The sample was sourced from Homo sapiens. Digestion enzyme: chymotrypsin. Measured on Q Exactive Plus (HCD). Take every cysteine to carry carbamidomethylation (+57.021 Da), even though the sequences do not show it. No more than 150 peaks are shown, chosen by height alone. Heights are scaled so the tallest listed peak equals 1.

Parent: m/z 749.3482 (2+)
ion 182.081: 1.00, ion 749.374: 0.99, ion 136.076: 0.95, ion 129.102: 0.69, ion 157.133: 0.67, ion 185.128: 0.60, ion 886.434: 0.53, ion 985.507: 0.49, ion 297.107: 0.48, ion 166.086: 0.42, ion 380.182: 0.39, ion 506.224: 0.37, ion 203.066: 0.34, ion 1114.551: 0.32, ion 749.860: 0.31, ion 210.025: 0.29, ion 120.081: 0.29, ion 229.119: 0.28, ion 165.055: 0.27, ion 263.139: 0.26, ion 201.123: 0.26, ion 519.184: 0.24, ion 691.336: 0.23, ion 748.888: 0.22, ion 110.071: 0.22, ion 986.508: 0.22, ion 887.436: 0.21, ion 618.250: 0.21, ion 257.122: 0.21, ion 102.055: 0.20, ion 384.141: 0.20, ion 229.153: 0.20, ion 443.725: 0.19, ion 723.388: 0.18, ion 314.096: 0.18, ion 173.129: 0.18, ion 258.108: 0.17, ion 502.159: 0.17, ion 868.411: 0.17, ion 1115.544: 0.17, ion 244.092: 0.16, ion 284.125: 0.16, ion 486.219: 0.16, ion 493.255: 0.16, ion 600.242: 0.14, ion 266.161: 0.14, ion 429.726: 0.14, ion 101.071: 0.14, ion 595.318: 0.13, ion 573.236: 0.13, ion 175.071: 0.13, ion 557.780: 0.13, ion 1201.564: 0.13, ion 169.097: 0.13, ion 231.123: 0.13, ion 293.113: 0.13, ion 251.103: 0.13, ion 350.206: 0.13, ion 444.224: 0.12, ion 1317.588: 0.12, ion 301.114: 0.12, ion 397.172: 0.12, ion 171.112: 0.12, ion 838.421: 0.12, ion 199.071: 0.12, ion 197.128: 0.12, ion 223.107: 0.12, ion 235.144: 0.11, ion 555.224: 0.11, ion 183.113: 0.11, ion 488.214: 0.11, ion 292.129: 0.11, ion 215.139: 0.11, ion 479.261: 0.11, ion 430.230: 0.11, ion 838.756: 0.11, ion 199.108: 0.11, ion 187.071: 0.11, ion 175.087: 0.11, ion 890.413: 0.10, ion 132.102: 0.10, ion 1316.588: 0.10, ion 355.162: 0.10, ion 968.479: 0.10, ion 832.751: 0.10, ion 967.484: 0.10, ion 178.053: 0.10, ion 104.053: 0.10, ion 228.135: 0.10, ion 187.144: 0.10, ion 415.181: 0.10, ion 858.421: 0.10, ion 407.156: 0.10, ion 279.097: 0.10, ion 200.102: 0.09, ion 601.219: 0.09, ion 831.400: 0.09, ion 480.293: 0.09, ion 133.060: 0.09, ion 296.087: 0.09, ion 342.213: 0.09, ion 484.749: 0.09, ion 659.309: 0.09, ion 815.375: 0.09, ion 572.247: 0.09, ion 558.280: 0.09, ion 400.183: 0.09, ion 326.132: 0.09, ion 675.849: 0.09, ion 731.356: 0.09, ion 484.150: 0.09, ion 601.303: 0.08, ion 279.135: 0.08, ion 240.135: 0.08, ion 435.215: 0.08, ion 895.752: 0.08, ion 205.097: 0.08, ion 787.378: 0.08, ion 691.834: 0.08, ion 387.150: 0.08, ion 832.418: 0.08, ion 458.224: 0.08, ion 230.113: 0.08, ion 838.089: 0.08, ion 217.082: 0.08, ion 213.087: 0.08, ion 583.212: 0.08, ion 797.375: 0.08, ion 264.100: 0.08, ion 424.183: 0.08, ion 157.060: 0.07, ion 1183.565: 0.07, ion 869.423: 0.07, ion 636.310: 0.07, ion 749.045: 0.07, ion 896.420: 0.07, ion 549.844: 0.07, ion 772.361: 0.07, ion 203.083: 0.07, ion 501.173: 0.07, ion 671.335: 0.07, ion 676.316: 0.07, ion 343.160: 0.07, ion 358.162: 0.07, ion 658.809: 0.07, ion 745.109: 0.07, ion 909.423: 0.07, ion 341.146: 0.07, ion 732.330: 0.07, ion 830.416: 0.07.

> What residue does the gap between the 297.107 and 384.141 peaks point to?
The spacing of 87.034 matches serine (S), whose residue mass is 87.032.

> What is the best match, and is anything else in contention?
KHTLDQYVESDY
Certainty: almost certain
Competing matches: none close

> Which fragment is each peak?
y1: 182.081
y2: 297.107
y3: 384.141
b2: 266.161
b4: 480.293
b5: 595.318
b6: 723.388
b7: 886.434
b7²⁺: 443.725
b8: 985.507
b8²⁺: 493.255
b9: 1114.551
b9²⁺: 557.780
b10²⁺: 601.303
b11²⁺: 658.809
y2-H2O: 279.097
b7-NH3²⁺: 435.215
b8-NH3: 968.479
b8-NH3²⁺: 484.749
b10-H2O: 1183.565
int(DQY): 407.156
int(TLDQ): 458.224
int(DQYV): 506.224
immonium Q: 101.071
immonium E: 102.055
immonium H: 110.071
immonium Y: 136.076
b7²⁺+i: 444.224
b9²⁺+i: 558.280
b11²⁺+i: 659.309
b7+i: 887.436
b8+i: 986.508

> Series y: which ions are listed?
y1, y2 and y3.